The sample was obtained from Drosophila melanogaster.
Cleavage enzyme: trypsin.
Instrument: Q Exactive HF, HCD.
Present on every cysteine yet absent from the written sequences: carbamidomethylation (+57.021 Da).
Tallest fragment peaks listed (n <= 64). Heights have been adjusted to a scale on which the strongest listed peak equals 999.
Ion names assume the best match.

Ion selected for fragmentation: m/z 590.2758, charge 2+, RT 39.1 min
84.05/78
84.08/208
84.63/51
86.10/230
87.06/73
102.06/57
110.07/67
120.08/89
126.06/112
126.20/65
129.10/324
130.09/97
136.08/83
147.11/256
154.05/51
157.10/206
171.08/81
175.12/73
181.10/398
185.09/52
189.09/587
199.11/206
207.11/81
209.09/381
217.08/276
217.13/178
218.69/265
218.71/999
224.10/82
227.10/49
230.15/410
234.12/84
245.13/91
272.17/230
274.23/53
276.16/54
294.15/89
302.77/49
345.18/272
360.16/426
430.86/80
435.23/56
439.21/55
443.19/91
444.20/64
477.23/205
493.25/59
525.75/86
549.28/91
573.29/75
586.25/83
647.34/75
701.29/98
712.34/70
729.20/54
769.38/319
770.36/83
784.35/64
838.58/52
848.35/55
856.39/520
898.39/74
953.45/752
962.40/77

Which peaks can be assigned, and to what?
y(1) 175.12 | y(2) 272.17 | y(3) 435.23 | y(4) 549.28 | y(5) 712.34 | y(6) 769.38 | y(7) 856.39 | y(8) 953.45 | y(8)++ 477.23 | y(9)++ 525.75 | b(2) 227.10 | b(2)-H2O 209.09 | a(1) 102.06 | a(2) 199.11 | immonium E-H2O 84.05 | immonium N 87.06 | immonium Y 136.08

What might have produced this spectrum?
EPPSGYNYPR (confident, 99%)

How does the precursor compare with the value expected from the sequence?
m/z calculated: 590.2751. Resulting error: +1.2 ppm.

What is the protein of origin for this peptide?
GCR 1 protein (GCR 1, Q23709), residues 19 to 28 (other genes whose proteins hold it: 1).

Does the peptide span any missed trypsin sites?
None.